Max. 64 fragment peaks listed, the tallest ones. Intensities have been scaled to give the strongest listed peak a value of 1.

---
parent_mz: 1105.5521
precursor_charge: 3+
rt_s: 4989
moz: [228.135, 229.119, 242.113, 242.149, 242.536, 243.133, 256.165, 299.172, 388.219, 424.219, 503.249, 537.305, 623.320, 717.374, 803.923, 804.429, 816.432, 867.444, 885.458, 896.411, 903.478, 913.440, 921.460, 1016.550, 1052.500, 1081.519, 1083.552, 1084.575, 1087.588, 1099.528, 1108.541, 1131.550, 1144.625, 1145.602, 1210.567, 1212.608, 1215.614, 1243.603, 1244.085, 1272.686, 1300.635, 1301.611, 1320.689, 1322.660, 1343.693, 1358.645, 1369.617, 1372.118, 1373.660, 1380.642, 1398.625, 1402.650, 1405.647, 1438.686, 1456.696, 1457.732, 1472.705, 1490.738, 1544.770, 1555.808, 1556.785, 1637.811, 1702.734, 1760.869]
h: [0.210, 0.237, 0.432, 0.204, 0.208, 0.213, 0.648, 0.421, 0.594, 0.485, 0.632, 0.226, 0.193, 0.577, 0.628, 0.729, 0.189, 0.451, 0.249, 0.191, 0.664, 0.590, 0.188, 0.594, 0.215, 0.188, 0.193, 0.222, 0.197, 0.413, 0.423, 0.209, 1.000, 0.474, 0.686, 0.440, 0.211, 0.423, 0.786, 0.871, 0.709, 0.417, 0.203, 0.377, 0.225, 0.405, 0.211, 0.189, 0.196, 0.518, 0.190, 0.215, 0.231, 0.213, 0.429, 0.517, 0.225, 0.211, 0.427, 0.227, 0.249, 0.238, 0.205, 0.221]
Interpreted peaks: 388.219 y4+ | 503.249 y5+ | 717.374 y7+ | 816.432 y8+ | 903.478 y9+ | 1016.550 y10+ | 1087.588 y11+ | 1144.625 y12+ | 1272.686 y14+ | 1343.693 y15+ | 1457.732 y16+ | 1544.770 y17+ | 299.172 b4+ | 913.440 b11+ | 1081.519 b13+ | 1210.567 b14+ | 1456.696 b16+ | 885.458 y9-H2O+ | 921.460 y20-NH3++ | 1108.541 y23-H2O++ | 1556.785 y33-NH3++ | 623.320 b8-H2O+ | 896.411 b11-NH3+ | 1438.686 b16-H2O+ | 1099.528 p-H2O+++ | 229.119 int ID | 242.113 int GPS | 242.149 int AGL | 243.133 int LE
Proposed peptides:
* GAGLEGGVTGNPAEFVVNTSNAGAGALSVTIDGPSK (strong, 90%)
Modifications: none
Molecular formula: C141H228N40O52
Precursor error: -2.5 ppm
Source protein: Filamin-A (FLNA, P21333)
Neutral mass: 3313.634 Da
Order not fixed by the main ion series: G1-L4, E5-N11, P12-A13, F15-V16, V17-T19, G23-A24, T30-I31, G33-K36

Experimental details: The sample was taken from Homo sapiens. Sample conditions: strain: HCA2-hTert; material: primary fibroblasts; genotype: ATG5 knockout; treatment: heavy SILAC labeling (13C6 Arg, 13C6 Lys); time: 4 days of labeling; medium: SILAC MEM with 15% dialyzed FBS; setting: confluent quiescent culture; fraction: 5. Method used for fragmentation: HCD.